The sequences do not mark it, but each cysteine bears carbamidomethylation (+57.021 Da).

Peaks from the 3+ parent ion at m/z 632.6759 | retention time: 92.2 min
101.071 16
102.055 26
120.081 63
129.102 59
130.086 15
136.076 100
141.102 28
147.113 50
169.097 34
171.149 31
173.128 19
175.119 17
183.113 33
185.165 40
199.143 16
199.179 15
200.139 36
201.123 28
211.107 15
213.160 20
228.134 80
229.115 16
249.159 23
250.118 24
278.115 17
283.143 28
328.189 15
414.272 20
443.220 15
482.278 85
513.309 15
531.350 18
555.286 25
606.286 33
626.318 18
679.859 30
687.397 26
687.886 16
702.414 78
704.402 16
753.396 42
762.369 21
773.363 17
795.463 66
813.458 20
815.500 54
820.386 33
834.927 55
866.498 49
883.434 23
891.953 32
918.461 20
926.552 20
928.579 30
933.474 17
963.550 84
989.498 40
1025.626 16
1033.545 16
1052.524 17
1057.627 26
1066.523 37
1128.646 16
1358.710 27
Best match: VTNQYVDLPAYTGTLLK
Confidence: almost certain
Competing matches: -
Modified residues: none
Molecular formula: C87H138N20O27
Calculated monoisotopic mass: 1895.0040 Da
Share of listed intensity explained: 36%
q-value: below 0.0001
Observed mass: 1895.006 Da
Residues whose order the peaks leave open: V1-T2, N3-Q4, V6-D7, Y11-T12, G13-L16
Fragment annotation: y1 (147.113), y5 (531.350), y7 (795.463), y8 (866.498), y9 (963.550), y9++ (482.278), b2 (201.123), b4 (443.220), b5 (606.286), b7 (820.386), b8 (933.474), y1-H2O (129.102), y1-NH3 (130.086), b2-H2O (183.113), a2 (173.128), int(VDL) (328.189), imm Q (101.071), imm Y (136.076)
Likely also present: INYFDDAELIAEQVKK/3 at m/z 632.66, with b2 (228.134), y6 (702.414), y7 (815.500), y8 (928.579), y9 (1057.627), y12 (1358.710)

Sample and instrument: Digest: trypsin. Acquisition: HCD on Orbitrap Exploris 480.